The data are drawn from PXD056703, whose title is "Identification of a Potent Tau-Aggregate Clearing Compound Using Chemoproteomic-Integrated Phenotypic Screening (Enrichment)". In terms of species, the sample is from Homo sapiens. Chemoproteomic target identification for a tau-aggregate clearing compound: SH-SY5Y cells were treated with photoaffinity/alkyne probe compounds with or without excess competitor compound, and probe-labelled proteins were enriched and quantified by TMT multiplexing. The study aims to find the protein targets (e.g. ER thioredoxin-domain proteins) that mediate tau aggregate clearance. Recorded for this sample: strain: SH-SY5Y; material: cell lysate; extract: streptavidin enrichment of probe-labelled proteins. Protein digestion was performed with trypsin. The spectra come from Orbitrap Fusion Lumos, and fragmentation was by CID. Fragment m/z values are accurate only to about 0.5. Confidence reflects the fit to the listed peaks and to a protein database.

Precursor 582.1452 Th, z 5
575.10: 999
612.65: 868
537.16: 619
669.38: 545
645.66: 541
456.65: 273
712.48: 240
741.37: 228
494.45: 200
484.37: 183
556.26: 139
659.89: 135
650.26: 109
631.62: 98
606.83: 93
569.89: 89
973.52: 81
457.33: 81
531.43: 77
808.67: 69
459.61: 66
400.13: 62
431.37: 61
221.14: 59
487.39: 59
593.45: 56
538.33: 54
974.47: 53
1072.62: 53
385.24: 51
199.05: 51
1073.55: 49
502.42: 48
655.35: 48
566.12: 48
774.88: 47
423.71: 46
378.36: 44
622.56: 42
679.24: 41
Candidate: TGIIVTTSEAVLLQLVADK[+229.1629]DHPK[+229.1629]
Conf.: 0.99
Other possibilities: n/a
Modified residues: a TMT 6/10/11-plex tag on K19 and a TMT 6/10/11-plex tag on K23 | Monoisotopic mass: 2905.6894 Da | Bond coverage: 9 of 22 | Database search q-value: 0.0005 | Source protein: Isochorismatase domain-containing protein 1 (ISOC1, Q96CN7) | Residues: 255-277 | Taxon: Homo sapiens | Observed mass: 2905.690 Da
Ion assignments:
ion	m/z
b4	385.24
b5	484.37
b11(2+)	537.16
y11(3+)	575.10
y12(3+)	612.65
y13(3+)	645.66
b13(2+)	650.26
y14(3+)	669.38
y15(3+)	712.48
y16(3+) or y9(2+)	741.37
y17(3+)	774.88
y18(3+)	808.67
b10	973.52
b10 iso1	974.47
b11	1072.62